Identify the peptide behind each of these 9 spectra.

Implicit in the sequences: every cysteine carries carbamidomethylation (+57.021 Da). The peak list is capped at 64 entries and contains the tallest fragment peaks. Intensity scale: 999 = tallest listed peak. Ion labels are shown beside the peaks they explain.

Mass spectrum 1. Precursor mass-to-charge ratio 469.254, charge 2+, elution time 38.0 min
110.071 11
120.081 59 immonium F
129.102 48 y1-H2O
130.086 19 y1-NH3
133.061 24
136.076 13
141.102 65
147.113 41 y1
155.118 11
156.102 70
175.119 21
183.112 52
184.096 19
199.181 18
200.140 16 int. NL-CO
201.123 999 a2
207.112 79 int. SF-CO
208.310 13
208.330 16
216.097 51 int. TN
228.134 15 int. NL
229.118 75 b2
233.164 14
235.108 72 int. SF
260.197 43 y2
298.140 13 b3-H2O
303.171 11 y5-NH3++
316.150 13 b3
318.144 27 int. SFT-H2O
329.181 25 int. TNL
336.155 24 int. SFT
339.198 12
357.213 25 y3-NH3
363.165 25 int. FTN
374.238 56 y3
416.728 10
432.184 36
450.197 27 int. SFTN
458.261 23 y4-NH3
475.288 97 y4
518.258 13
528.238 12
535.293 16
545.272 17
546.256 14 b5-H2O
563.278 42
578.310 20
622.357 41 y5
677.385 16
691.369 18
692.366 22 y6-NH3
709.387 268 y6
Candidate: DISFTNLK - firm, 99%
Molecular formula: C42H68N10O14
Intensity explained: 80%

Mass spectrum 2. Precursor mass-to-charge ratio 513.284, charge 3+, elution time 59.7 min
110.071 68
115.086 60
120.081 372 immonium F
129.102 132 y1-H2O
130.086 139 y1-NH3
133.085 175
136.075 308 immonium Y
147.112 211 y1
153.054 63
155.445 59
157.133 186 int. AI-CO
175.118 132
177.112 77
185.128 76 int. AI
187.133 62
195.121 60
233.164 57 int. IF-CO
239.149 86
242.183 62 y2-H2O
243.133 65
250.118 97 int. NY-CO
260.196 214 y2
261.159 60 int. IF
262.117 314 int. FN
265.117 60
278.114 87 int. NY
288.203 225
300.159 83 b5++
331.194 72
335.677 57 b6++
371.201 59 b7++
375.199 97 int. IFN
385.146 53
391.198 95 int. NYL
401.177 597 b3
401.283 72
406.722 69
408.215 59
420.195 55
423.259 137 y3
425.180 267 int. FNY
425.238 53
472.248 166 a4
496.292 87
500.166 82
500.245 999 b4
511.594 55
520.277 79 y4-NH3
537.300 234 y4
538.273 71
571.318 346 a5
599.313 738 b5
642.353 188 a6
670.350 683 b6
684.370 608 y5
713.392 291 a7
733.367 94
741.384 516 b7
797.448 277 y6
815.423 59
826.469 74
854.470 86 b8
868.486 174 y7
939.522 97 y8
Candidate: RDEVVAAIFNYLK - firm, 99%
Molecular formula: C71H112N18O20
Intensity explained: 81%

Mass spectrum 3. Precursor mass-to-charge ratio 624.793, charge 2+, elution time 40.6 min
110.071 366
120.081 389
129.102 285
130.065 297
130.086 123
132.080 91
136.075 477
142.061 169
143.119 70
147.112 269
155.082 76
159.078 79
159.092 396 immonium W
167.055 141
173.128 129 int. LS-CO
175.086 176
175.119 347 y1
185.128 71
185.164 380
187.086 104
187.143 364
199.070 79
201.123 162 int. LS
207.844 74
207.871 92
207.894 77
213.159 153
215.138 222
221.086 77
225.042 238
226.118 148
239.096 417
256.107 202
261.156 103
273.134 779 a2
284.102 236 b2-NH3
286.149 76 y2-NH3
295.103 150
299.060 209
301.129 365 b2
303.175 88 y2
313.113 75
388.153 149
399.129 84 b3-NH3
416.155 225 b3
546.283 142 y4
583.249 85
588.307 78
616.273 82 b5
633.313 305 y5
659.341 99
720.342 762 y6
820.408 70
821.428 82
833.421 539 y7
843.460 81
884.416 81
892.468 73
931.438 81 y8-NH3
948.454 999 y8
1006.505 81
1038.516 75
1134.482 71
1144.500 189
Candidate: NWDLSSGWQR - firm, 99%
Molecular formula: C55H77N17O17
Intensity explained: 44%

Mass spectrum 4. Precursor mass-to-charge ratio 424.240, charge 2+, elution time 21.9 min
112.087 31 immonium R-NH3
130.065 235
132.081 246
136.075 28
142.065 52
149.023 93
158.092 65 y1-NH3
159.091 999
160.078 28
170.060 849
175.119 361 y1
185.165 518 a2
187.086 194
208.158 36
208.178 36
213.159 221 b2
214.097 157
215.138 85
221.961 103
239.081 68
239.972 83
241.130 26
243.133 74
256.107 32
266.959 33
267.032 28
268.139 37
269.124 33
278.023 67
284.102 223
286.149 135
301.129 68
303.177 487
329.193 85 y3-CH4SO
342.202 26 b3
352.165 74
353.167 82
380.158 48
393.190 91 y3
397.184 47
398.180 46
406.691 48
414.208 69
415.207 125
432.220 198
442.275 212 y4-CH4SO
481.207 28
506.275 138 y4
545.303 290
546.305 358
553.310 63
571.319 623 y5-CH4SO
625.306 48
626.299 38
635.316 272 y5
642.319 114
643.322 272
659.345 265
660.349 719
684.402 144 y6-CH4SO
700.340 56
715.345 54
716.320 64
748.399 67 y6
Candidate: VLEIAM[Oxidation]R - firm, 99%
Molecular formula: C36H66N10O11S
Intensity explained: 27%

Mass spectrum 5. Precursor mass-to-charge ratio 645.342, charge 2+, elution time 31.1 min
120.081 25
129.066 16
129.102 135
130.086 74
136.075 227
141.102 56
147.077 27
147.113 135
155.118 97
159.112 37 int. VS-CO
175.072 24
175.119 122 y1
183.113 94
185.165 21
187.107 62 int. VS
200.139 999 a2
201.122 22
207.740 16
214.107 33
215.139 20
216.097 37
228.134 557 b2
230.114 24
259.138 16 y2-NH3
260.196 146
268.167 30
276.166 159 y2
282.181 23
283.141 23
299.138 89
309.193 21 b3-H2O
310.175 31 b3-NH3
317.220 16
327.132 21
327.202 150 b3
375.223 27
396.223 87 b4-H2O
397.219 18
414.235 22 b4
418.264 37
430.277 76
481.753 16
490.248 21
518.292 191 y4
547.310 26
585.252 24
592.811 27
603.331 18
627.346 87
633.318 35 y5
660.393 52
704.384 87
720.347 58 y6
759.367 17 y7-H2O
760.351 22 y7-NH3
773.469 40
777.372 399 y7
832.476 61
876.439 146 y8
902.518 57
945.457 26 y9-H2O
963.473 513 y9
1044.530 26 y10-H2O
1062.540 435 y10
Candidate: NIVSVGSDIETR - firm, 99%
Molecular formula: C53H92N16O21
Intensity explained: 66%

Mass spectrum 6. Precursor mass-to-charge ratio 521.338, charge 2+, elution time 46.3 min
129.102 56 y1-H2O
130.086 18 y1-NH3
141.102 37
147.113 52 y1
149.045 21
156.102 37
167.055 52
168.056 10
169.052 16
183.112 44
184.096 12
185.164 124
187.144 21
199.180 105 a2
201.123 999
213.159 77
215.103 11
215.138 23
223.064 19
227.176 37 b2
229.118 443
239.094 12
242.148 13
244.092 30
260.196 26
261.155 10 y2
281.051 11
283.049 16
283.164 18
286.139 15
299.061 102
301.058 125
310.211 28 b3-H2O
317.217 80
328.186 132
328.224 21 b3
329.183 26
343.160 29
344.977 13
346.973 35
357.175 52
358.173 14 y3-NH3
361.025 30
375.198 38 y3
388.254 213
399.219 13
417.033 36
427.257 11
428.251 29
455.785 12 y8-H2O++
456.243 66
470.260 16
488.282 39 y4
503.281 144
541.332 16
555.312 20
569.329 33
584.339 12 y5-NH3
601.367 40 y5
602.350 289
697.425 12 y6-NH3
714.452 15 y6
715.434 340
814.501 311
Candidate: ILTLLLNNK - good, 90%
Molecular formula: C48H88N12O13
Intensity explained: 11%

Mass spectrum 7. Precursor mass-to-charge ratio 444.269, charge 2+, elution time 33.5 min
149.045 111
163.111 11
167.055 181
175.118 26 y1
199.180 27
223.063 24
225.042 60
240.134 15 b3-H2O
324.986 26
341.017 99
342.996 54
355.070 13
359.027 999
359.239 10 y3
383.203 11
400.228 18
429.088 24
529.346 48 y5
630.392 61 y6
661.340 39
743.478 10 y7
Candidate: GSLTGLALR - good, 90%
Molecular formula: C38H70N12O12
Intensity explained: 9%

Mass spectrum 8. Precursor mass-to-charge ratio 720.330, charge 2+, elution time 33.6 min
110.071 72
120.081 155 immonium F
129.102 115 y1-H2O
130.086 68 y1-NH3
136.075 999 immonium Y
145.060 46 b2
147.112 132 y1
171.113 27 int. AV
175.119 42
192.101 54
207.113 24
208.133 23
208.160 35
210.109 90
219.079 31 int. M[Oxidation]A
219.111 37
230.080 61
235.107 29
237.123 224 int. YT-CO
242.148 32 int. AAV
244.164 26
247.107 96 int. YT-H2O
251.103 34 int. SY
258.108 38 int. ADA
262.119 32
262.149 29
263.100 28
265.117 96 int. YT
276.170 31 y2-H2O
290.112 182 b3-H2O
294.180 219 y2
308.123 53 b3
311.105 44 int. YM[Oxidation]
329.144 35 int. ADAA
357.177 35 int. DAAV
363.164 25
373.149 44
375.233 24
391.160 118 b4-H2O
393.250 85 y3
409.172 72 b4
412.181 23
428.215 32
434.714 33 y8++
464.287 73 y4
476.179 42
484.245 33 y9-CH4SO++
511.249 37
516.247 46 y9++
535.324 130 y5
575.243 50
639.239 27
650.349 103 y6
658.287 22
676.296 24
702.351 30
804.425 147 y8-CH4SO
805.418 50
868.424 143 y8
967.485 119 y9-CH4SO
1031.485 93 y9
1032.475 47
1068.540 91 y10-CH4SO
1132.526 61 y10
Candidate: GSYTYM[Oxidation]ADAAVFK - firm, 99%
Molecular formula: C65H94N14O21S
Intensity explained: 79%

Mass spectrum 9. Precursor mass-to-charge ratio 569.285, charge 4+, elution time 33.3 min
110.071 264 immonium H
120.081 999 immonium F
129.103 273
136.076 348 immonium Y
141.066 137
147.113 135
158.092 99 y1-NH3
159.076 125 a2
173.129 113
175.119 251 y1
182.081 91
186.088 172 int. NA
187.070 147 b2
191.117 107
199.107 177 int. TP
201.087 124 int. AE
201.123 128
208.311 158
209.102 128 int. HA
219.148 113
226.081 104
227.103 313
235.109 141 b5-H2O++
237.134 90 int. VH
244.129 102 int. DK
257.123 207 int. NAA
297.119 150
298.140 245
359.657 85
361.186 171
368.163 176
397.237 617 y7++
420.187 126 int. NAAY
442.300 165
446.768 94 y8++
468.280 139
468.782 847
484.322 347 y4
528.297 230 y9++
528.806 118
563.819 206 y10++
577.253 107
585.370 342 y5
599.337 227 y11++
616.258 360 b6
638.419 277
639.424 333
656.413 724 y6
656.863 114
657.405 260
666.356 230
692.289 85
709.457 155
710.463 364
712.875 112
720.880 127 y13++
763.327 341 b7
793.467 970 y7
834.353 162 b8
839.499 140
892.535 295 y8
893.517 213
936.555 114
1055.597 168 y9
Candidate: ADDKGEFAENAAYVHATPVIR - firm, 99%
Molecular formula: C100H152N28O33
Intensity explained: 58%

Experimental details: Peptides were produced with trypsin as the protease. The peptide ions were fragmented by HCD; the mass spectrometer was Q Exactive.